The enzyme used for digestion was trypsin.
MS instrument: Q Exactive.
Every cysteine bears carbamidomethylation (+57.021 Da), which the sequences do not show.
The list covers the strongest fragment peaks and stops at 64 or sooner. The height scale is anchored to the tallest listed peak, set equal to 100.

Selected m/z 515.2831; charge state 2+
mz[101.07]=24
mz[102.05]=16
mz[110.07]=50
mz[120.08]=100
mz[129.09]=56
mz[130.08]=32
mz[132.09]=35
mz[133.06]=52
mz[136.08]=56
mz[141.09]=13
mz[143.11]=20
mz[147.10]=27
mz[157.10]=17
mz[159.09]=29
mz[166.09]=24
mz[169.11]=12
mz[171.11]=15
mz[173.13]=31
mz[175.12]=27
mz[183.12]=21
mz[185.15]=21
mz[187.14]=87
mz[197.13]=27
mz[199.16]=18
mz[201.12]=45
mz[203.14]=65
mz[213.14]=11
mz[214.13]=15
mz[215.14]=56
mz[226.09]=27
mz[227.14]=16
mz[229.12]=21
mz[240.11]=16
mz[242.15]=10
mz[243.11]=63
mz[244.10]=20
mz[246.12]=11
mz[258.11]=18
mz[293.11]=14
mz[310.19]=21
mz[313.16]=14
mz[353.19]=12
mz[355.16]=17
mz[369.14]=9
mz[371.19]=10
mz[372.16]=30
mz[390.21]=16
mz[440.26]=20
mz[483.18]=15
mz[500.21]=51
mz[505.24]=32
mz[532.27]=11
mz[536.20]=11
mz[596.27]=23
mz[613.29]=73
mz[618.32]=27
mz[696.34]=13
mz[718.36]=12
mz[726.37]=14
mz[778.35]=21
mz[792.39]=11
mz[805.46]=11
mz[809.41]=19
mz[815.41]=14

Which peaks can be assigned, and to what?
y2 +LA: 203.14
b2 +NQ: 243.11
b3 +E: 372.16
b4 +Q: 500.21
b5 +L: 613.29
b6 +L: 726.37
b4-NH3: 483.18
b5-NH3: 596.27
b7-H2O: 809.41
internal-EQL: 371.19
imm Q: 101.07
imm E: 102.05

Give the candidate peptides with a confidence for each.
  NQEQLLTLA: 0.99

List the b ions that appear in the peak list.
b2, b3, b4, b5 and b6.